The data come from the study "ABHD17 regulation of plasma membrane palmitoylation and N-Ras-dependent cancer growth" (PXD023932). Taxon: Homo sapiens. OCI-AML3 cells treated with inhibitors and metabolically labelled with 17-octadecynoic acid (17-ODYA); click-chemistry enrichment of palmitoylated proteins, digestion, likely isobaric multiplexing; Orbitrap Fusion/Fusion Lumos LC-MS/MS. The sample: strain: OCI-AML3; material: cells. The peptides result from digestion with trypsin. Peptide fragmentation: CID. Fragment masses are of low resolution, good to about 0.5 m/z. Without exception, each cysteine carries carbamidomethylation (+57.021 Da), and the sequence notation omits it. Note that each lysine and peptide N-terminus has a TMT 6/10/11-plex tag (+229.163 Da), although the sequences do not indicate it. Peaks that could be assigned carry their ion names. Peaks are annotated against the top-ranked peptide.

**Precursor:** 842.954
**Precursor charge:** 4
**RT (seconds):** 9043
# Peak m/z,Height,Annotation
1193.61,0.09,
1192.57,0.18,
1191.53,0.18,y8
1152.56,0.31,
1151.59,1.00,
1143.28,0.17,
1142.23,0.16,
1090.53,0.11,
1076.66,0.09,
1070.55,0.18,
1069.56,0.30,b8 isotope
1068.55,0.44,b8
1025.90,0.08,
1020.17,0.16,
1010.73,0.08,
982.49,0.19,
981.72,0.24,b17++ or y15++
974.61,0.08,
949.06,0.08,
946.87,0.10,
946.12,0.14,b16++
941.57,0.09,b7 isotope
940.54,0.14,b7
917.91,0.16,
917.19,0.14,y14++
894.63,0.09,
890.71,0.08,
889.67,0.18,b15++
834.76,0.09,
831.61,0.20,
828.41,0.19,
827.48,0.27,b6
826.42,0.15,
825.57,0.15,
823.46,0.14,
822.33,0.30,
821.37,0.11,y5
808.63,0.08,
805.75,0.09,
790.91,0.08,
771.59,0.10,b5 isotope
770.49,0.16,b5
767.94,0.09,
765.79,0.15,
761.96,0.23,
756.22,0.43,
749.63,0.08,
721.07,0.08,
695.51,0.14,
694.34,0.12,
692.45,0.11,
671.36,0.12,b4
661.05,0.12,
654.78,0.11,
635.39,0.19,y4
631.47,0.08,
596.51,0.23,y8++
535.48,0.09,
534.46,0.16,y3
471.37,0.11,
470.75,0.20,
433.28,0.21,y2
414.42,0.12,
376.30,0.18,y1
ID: AEIQVGLQPGQGEQLLASEPSWWTTGK 0.99
PTMs: only the fixed ones
Molecular formula: C146[13C]8H240N36[15N]2O46
Calculated monoisotopic mass: 3367.7818 Da
Matched intensity: 33%
Bonds covered: 14 of 26
Source protein: Damage-control phosphatase ARMT1 (ARMT1, Q9H993)